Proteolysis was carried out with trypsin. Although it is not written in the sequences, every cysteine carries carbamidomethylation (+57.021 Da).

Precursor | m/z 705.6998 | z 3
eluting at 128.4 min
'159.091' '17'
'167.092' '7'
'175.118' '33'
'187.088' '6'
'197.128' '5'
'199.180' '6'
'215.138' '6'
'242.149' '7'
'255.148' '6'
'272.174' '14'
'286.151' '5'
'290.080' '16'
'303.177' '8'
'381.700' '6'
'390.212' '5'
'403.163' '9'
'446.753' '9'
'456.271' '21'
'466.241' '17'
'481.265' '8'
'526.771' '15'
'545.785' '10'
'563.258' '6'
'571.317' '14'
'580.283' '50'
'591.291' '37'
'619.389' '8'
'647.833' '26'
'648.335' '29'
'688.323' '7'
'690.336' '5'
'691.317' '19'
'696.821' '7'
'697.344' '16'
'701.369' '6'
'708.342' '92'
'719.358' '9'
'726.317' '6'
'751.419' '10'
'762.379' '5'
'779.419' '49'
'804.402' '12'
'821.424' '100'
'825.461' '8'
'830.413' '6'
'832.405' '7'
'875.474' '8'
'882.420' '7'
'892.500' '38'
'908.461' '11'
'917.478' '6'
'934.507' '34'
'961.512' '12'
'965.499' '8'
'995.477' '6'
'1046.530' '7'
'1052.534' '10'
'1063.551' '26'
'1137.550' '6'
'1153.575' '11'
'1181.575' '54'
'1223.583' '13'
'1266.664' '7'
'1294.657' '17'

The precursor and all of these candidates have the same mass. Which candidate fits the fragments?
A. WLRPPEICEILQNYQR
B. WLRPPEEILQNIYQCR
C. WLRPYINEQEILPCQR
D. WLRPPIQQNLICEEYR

A fits best.

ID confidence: 0.99
Labelled peaks: imm(W) at 159.091 | y1 at 175.118 | internal LQ at 242.149 | a2 at 272.174 | y2-NH3 at 286.151 | internal CE at 290.080 | y2 at 303.177 | b6-NH3²⁺ at 381.700 | b6²⁺ at 390.212 | internal EIC at 403.163 | b7²⁺ at 446.753 | b3 at 456.271 | y3 at 466.241 | b8²⁺ at 526.771 | y4-NH3 at 563.258 | y4 at 580.283 | b9²⁺ at 591.291 | b10²⁺ at 647.833 | b10²⁺ isotope at 648.335 | y5-NH3 at 691.317 | y5 at 708.342 | internal PPEICE at 726.317 | a6 at 751.419 | b6 at 779.419 | y6-NH3 at 804.402 | y6 at 821.424 | y13²⁺ at 830.413 | b7-NH3 at 875.474 | b7 at 892.500 | y14²⁺ at 908.461 | y7-NH3 at 917.478 | y7 at 934.507 | y8-NH3 at 1046.530 | b8 at 1052.534 | y8 at 1063.551 | a9 at 1153.575 | b9 at 1181.575 | y9 at 1223.583 | a10 at 1266.664 | b10 at 1294.657